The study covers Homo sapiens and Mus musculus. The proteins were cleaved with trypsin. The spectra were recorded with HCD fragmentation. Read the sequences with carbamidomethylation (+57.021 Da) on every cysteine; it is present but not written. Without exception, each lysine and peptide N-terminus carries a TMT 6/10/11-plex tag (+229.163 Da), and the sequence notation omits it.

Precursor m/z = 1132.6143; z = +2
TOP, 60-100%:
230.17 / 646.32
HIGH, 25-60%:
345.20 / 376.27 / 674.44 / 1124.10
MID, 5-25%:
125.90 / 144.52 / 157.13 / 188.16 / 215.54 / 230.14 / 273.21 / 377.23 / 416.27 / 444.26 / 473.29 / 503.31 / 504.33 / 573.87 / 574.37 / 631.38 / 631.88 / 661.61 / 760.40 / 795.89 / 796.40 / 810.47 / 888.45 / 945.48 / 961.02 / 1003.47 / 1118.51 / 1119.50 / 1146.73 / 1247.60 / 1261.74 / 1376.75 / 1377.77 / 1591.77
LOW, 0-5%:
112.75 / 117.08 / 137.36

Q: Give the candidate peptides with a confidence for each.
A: {"DVSDIEDDKDGIQK": 0.99}

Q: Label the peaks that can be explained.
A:
y1: 376.27
y2: 504.33
y4: 674.44
y6: 1146.73
y7: 1261.74
y7^2: 631.38
b1: 345.20
b2: 444.26
b4: 646.32
b6: 888.45
b7: 1003.47
b8: 1118.51
b10^2: 795.89
a2: 416.27
a3: 503.31
precursor-NH3^2: 1124.10
internal DK: 473.29
intact tag: 230.17
y7^2 M+1: 631.88
b8 M+1: 1119.50

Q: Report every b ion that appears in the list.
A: b1, b2, b4, b6, b7, b8 and b10.